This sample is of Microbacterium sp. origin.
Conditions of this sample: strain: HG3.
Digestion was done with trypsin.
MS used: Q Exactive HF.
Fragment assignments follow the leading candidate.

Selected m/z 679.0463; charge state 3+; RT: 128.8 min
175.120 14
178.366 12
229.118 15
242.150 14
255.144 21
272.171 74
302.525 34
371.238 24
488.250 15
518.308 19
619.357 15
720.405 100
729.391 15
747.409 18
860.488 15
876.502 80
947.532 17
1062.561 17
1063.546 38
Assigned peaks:
y1: 175.120
int ID: 229.118
b2: 242.150
y2-17: 255.144
y2: 272.171
y3: 371.238
y4: 518.308
y5: 619.357
y6: 720.405
b7-18: 729.391
b7: 747.409
b8: 860.488
y8: 876.502
y9: 947.532
y10: 1062.561
What it could be:
1) QLSLYAALIDAGVTTFVPR 0.99
Modified residues: none; Molecular formula: C94H151N23O27; Precursor error: +1.0 ppm; Backbone bonds with an ion: 12 of 18; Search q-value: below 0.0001; Observed mass: 2034.117 Da